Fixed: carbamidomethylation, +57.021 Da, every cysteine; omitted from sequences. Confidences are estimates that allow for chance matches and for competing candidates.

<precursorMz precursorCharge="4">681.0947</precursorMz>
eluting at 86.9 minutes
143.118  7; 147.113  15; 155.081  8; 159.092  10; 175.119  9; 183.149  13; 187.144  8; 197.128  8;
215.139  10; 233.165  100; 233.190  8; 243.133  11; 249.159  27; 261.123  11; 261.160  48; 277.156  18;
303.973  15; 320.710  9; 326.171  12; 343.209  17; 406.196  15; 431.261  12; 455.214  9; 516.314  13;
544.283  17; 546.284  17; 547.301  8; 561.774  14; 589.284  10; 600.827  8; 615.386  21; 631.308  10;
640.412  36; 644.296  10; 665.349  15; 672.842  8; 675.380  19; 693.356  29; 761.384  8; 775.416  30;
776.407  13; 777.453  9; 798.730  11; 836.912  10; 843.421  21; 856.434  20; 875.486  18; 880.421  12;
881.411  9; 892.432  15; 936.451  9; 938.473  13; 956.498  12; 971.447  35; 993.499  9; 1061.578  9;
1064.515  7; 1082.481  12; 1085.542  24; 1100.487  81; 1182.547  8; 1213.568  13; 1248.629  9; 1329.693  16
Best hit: KHGLEVIYM[Oxidation]IEPIDEYCVQQLK
Confidence in the match: probable
Intensity explained: 16%
Bond coverage: 10 of 21
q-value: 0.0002
Protein: Heat shock protein HSP 90-alpha (HSP90AA1, Q76LV2)
Protein's organism: Bos taurus
Order taken from the database: K1-I7, Y8-M9, P12-I13, D14-E15, Q19-L21
Peak labels:
m/z 147.11: y1 +K
m/z 516.31: y4 +QQL
m/z 615.39: y5 +V
m/z 775.42: y6 +C
m/z 938.47: y7 +Y
m/z 1182.55: y9 +DE
m/z 777.45: b7
m/z 544.28: b9++ +YM[Oxidation]
m/z 600.83: b10++ +I
m/z 1329.69: b11 +E
m/z 665.35: b11++
m/z 547.30: b5-H2O
Probable second peptide in the scan: FLEDYFDGNLK, 2+, precursor 680.82. Ions: b2 261.16, y4 431.26, y6 693.36, y8 971.45, y9 1100.49, y10 1213.57

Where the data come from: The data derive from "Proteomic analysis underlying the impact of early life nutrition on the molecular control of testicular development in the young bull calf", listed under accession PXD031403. Sample: Bos taurus. The digesting enzyme was trypsin. The instrument in this experiment was Q Exactive; ions were fragmented by HCD.